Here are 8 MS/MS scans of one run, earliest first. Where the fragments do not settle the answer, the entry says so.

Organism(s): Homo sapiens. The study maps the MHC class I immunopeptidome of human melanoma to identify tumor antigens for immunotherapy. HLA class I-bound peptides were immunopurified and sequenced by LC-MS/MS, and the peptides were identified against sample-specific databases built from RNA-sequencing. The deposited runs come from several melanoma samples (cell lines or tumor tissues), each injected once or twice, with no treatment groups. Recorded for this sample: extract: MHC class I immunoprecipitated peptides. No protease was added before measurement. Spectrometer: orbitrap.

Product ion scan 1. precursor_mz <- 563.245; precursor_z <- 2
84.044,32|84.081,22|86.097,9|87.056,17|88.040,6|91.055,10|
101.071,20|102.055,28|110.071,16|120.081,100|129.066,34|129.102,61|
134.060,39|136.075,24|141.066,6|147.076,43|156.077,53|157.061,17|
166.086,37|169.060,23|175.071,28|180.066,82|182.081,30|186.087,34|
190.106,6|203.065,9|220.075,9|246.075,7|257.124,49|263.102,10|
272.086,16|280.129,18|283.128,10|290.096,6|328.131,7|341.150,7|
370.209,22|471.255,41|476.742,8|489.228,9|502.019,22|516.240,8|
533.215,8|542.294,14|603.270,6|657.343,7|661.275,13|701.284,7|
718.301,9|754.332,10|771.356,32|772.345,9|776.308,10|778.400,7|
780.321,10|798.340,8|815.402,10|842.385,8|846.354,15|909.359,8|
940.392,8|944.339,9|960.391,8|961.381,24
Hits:
* GQKDSSDQNF (confidence 99%)
Theoretical neutral mass: 1124.4734 Da
Bonds covered: 6 of 9
Residues the ladder does not order: G1-Q2, K3-S5
Explained peaks: y1 = 166.086; y2 = 280.129; y8 = 940.392; b2 = 186.087; b5 = 516.240; b6 = 603.270; b7 = 718.301; b8 = 846.354; b9 = 960.391; y2-NH3 = 263.102; b2-NH3 = 169.060; b7-NH3 = 701.284; int DSS-H2O = 272.086; int DSS = 290.096; Q-NH3 immonium = 84.044; K-NH3 immonium = 84.081; N immonium = 87.056; D immonium = 88.040; Q immonium = 101.071; F immonium = 120.081

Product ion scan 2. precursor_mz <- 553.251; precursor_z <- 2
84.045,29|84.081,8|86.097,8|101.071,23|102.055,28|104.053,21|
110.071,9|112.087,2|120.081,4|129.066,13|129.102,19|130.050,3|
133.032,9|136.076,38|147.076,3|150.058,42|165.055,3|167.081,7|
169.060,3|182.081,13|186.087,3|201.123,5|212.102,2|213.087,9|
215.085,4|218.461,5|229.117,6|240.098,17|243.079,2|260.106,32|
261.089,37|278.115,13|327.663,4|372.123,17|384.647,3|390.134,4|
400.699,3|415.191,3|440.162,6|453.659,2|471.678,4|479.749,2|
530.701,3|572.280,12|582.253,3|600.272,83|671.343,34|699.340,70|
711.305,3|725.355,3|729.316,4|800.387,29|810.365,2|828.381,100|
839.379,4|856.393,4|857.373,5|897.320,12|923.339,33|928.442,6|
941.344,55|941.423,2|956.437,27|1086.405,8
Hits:
* GQREEVEQM (confidence 99%)
Theoretical neutral mass: 1104.4870 Da
Bonds covered: 5 of 8
Residues the ladder does not order: G1-Q2, R3-E5
Explained peaks: y1 = 150.058; y2 = 278.115; b2 = 186.087; b5 = 600.272; b6 = 699.340; b7 = 828.381; b8 = 956.437; y2-H2O = 260.106; y2-NH3 = 261.089; y3-NH3 = 390.134; b2-NH3 = 169.060; b7-H2O = 810.365; a5 = 572.280; a6 = 671.343; a7 = 800.387; a8 = 928.442; int EV-CO = 201.123; int EV = 229.117; int REE = 415.191; E-H2O immonium = 84.045; Q immonium = 101.071; E immonium = 102.055; M immonium = 104.053; R-NH3 immonium = 112.087

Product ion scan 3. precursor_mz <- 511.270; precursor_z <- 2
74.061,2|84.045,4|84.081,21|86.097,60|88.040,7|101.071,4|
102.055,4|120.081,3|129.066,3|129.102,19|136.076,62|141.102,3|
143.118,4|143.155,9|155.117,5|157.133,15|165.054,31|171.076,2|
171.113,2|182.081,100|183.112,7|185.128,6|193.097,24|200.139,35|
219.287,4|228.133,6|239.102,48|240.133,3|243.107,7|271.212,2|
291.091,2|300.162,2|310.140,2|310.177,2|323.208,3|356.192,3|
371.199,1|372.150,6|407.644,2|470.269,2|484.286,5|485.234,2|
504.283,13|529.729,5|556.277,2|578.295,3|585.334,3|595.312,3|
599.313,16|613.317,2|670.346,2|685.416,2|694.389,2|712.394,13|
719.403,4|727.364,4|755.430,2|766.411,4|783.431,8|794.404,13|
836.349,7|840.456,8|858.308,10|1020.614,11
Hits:
* KVNQELAGY (confidence 99%)
Theoretical neutral mass: 1020.5240 Da
Bonds covered: 5 of 8
Residues the ladder does not order: K1-Q4
Explained peaks: y1 = 182.081; y2 = 239.102; y3 = 310.140; b4 = 470.269; b5 = 599.313; b5 2+ = 300.162; b6 = 712.394; b7 = 783.431; b8 = 840.456; b6-H2O = 694.389; b7-NH3 = 766.411; int AG = 129.066; int LA-CO = 157.133; int LA = 185.128; int NQ = 243.107; int NQE = 372.150; int NQEL = 485.234; E-H2O immonium = 84.045; K-NH3 immonium = 84.081; L/I immonium = 86.097; Q immonium = 101.071; E immonium = 102.055; Y immonium = 136.076

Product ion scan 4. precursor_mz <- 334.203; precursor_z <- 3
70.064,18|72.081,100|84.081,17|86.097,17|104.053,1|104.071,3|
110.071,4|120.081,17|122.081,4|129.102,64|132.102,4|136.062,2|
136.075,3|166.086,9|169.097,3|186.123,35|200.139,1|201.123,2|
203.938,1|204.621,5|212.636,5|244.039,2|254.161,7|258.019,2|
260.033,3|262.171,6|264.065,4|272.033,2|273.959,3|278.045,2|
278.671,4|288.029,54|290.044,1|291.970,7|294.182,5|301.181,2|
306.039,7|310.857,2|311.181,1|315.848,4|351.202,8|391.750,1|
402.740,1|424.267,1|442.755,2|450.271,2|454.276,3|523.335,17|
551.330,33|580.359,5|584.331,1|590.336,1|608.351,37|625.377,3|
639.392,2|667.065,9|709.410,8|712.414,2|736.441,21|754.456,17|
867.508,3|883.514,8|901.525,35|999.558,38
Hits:
* VPRTPVGKF (confidence 99%)
Theoretical neutral mass: 999.5866 Da
Bonds covered: 7 of 8
Residues the ladder does not order: R3-T4
Explained peaks: y1 = 166.086; y2 = 294.182; y3 = 351.202; y4 = 450.271; y7 2+ = 402.740; y8 = 901.525; y8 3+ = 301.181; b4 = 454.276; b5 = 551.330; y8-H2O = 883.514; y8-NH3 2+ = 442.755; a5 = 523.335; int PRTPVG = 608.351; P immonium = 70.064; V immonium = 72.081; K-NH3 immonium = 84.081; F immonium = 120.081

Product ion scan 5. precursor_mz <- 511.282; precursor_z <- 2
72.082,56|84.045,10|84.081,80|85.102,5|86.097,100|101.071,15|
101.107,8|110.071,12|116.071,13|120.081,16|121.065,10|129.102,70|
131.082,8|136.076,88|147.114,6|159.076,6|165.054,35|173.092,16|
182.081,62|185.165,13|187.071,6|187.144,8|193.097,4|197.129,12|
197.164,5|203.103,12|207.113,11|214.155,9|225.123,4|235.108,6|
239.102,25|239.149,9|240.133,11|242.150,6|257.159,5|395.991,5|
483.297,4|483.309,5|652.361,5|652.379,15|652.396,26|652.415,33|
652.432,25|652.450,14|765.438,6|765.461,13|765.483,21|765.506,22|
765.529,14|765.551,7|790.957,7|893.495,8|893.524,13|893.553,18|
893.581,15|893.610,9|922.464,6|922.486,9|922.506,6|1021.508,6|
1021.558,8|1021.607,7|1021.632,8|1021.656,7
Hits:
* KQLIELDY (confidence 75%)
Explained peaks: y1 = 182.081; b2 = 257.159; b2-H2O = 239.149; b2-NH3 = 240.133; a1 = 101.107; p = 1021.558; E-H2O immonium = 84.045; K-NH3 immonium = 84.081; L/I immonium = 86.097; Q immonium = 101.071; Y immonium = 136.076

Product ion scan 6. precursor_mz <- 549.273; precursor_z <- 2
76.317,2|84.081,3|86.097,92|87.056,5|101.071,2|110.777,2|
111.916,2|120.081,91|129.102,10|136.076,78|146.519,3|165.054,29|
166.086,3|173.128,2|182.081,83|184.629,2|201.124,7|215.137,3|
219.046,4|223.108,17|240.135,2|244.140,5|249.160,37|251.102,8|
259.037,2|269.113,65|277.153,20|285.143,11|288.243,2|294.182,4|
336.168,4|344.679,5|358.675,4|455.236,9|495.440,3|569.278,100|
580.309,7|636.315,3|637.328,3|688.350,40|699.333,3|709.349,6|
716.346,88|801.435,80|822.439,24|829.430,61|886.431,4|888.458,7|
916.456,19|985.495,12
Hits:
* RSPNNFLSY (confidence 99%)
Theoretical neutral mass: 1096.5302 Da
Bonds covered: 6 of 8
Residues the ladder does not order: R1-S2, P3-N4
Explained peaks: y1 = 182.081; y2 = 269.113; b2 = 244.140; b4 = 455.236; b5 = 569.278; b5 2+ = 285.143; b6 = 716.346; b6 2+ = 358.675; b7 = 829.430; b8 = 916.456; y2-H2O = 251.102; a6 = 688.350; a7 = 801.435; int LS-CO = 173.128; int LS = 201.124; L/I immonium = 86.097; N immonium = 87.056; F immonium = 120.081; Y immonium = 136.076

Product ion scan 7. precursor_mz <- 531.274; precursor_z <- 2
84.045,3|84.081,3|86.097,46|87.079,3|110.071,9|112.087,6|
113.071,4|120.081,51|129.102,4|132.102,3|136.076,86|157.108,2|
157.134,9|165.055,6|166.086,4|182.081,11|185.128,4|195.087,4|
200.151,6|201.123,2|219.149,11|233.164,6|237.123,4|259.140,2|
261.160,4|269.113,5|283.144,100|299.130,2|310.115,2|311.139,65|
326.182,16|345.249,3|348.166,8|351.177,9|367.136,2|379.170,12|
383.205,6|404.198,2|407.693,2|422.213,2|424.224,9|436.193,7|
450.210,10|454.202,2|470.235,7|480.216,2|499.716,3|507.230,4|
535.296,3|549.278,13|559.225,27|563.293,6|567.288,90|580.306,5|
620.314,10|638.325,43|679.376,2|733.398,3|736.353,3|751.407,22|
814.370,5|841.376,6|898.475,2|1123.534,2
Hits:
* YFIAPSGHGL (confidence 99%)
Theoretical neutral mass: 1060.5342 Da
Bonds covered: 8 of 9
Residues the ladder does not order: H8-G9
Explained peaks: y1 = 132.102; y3 = 326.182; y4 = 383.205; y5 = 470.235; y6 = 567.288; y7 = 638.325; y8 = 751.407; y9 = 898.475; b2 = 311.139; b3 = 424.224; y6-H2O = 549.278; y7-H2O = 620.314; y8-H2O = 733.398; a2 = 283.144; int IA-CO = 157.134; int IA = 185.128; int GH = 195.087; int FI-CO = 233.164; int FI = 261.160; int PSGH = 379.170; int PSGHG = 436.193; L/I immonium = 86.097; H immonium = 110.071; F immonium = 120.081; Y immonium = 136.076

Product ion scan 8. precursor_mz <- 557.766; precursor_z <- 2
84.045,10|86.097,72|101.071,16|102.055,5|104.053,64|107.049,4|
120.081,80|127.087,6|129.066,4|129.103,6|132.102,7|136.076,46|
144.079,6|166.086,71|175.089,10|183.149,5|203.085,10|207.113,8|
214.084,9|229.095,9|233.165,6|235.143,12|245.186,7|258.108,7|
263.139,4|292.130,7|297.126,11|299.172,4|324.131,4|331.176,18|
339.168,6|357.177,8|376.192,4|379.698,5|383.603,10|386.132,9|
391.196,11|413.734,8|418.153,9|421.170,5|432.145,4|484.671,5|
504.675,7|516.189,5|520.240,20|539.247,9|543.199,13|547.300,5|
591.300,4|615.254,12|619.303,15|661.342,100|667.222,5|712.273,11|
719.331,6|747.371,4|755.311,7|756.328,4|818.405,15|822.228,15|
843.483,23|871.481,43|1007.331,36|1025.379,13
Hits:
* VYQEVQAMF (confidence 99%)
Theoretical neutral mass: 1113.5165 Da
Bonds covered: 7 of 8
Residues the ladder does not order: V1-Y2
Explained peaks: y1 = 166.086; y2 = 297.126; b2 = 263.139; b3 = 391.196; b4 = 520.240; b5 = 619.303; b6 = 747.371; b7 = 818.405; a2 = 235.143; int VQA = 299.172; int QEV-H2O = 339.168; int QEV = 357.177; int YQE = 421.170; E-H2O immonium = 84.045; Q immonium = 101.071; E immonium = 102.055; M immonium = 104.053; F immonium = 120.081; Y immonium = 136.076